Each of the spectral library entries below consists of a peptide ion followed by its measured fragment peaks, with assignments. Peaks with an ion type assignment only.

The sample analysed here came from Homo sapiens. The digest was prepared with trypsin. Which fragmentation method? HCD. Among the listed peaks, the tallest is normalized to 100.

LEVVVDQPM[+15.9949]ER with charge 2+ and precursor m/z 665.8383
Peak: 175.119 / 5 "y1"
Peak: 215.139 / 35 "a2"
Peak: 243.134 / 100 "b2"
Peak: 298.212 / 1 "int VVV"
Peak: 304.165 / 1 "y2"
Peak: 314.173 / 2 "int VVD"
Peak: 328.190 / 3 "int EVV"
Peak: 342.203 / 39 "b3"
Peak: 413.243 / 2 "int VVVD"
Peak: 531.226 / 5 "y4-NH3"
Conf.: high

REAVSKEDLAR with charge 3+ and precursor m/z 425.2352
Peak: 129.113 / 3 "a1"
Peak: 157.109 / 3 "y1-H2O"
Peak: 158.093 / 2 "y1-NH3"
Peak: 175.120 / 20 "y1"
Peak: 198.125 / 6 "int SK-H2O"
Peak: 216.135 / 18 "int SK"
Peak: 229.131 / 3 "y2-NH3"
Peak: 245.078 / 2 "int ED"
Peak: 246.158 / 15 "y2"
Peak: 286.152 / 6 "b2"
Peak: 327.192 / 3 "b6-H2O++"
Peak: 329.195 / 6 "a3"
Peak: 336.198 / 2 "b6++"
Peak: 357.189 / 31 "b3"
Peak: 357.696 / 2 "y6-NH3++"
Peak: 359.241 / 41 "y3"
Peak: 366.208 / 7 "y6++"
Peak: 391.713 / 27 "b7-H2O++"
Peak: 400.717 / 25 "b7++"
Peak: 409.726 / 6 "y7++"
Peak: 419.232 / 16 "precursor-H2O+++"
Peak: 419.564 / 20 "precursor-NH3+++"
Peak: 428.264 / 34 "a4"
Peak: 456.258 / 56 "b4"
Peak: 458.232 / 11 "b8++"
Peak: 474.269 / 55 "y4"
Peak: 514.772 / 2 "b9++"
Peak: 515.294 / 19 "a5"
Peak: 525.283 / 13 "b5-H2O"
Peak: 543.290 / 50 "b5"
Peak: 585.298 / 12 "y5-H2O"
Peak: 603.312 / 100 "y5"
Peak: 671.388 / 20 "b6"
Peak: 731.412 / 12 "y6"
Peak: 800.428 / 2 "b7"
Peak: 818.438 / 13 "y7"
Conf.: high